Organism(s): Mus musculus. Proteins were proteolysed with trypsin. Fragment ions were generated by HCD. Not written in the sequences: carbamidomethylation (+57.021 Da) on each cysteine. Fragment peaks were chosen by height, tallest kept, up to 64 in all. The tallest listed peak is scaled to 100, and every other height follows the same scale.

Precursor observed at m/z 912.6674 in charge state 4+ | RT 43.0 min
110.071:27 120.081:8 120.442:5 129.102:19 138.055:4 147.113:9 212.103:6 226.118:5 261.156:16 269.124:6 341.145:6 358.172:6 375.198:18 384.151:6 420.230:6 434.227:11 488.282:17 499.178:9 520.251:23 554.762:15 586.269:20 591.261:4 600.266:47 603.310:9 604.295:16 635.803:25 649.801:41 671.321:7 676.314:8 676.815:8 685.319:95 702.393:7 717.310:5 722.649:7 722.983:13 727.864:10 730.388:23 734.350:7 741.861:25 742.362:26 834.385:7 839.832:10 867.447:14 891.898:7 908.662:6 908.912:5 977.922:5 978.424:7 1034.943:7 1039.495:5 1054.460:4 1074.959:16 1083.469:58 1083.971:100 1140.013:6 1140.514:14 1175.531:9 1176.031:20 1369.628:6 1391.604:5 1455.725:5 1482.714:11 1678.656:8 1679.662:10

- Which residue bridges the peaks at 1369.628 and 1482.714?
  gap=113.086; residue=leucine or isoleucine (L/I); residue mass=113.084

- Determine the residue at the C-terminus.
  K (lysine).

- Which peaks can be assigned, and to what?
  147.113 = y1 | 261.156 = y2 | 375.198 = y3 | 488.282 = y4 | 603.310 = y5 | 734.350 = y6 | 834.385 = y14²⁺ | 891.898 = y15²⁺ | 977.922 = y17²⁺ | 1034.943 = y18²⁺ | 1083.469 = y19²⁺ | 722.649 = y19³⁺ | 1140.013 = y20²⁺ | 1175.531 = y21²⁺ | 730.388 = b6 | 867.447 = b7 | 434.227 = b7²⁺ | 1039.495 = b9 | 520.251 = b9²⁺ | 600.266 = b10²⁺ | 649.801 = b11²⁺ | 1369.628 = b12 | 685.319 = b12²⁺ | 1482.714 = b13 | 741.861 = b13²⁺ | 1083.971 = b20²⁺ | 722.983 = b20³⁺ | 129.102 = y1-H2O | 358.172 = y3-NH3 | 269.124 = b2-NH3 | 591.261 = b10-H2O²⁺ | 676.314 = b12-H2O²⁺ | 702.393 = a6 | 212.103 = int PN | 384.151 = int PNGD | 499.178 = int PNGDD | 110.071 = H immonium | 120.081 = F immonium | 676.815 = b12-H2O²⁺+i | 742.362 = b13²⁺+i | 978.424 = y17²⁺+i | 1140.514 = y20²⁺+i | 1176.031 = y21²⁺+i

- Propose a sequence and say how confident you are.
  ERFPSLHGDCVALPNGDDGECRGNLFMDINNK
Estimated confidence: 99%

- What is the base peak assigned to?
  That's b20²⁺ at m/z 1083.971, in other words the first 20 residues (ERFPSLHGDCVALPNGDDGE), charge 2+.

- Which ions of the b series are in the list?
  b6, b7, b9, b10, b11, b12, b13 and b20.

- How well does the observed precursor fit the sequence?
  The calculated m/z is 912.6661, so the error is +1.5 ppm.

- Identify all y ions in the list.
  y1, y2, y3, y4, y5, y6, y14, y15, y17, y18, y19, y20 and y21.